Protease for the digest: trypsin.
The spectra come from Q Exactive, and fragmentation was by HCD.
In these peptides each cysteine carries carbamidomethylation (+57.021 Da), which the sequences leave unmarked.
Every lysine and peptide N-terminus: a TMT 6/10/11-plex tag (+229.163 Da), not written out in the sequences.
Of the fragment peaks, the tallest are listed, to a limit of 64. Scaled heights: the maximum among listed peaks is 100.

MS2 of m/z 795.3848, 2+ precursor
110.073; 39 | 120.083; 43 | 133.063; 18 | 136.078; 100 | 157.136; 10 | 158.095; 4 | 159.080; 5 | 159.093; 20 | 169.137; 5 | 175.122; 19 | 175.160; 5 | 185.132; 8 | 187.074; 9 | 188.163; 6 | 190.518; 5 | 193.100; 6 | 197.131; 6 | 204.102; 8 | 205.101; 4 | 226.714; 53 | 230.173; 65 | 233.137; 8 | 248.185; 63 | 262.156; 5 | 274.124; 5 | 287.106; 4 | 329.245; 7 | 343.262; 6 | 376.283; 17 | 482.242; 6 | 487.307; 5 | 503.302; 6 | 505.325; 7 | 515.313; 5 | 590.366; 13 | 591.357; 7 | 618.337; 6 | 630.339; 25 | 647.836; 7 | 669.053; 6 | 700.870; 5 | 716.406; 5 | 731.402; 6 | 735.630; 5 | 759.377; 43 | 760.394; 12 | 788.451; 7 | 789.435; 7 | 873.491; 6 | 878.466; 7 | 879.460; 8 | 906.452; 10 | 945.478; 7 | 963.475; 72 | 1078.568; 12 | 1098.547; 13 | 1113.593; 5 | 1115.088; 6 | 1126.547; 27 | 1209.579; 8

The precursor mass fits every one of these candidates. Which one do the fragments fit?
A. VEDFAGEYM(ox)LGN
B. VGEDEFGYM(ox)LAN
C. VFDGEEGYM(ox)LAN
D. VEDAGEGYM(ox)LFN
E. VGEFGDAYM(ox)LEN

The peptide is VGEDEFGYM(ox)LAN (B). For the b and y ions, the match counts are 2 for A, 9 for B, 7 for C, 2 for D and 3 for E.

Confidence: 99%
Peak annotations: y1 (133.063), y2 (204.102), b1 (329.245), b3 (515.313), b4 (630.339), b5 (759.377), b6 (906.452), b7 (963.475), b8 (1126.547), y2-NH3 (187.074), b7-H2O (945.478), b9-CH4SO (1209.579), a5 (731.402), a6 (878.466), a8 (1098.547), int LA-CO (157.136), int LA (185.132), int FG (205.101), Imm-F (120.083), Imm-Y (136.078), intact tag (230.173), a6 M+1 (879.460)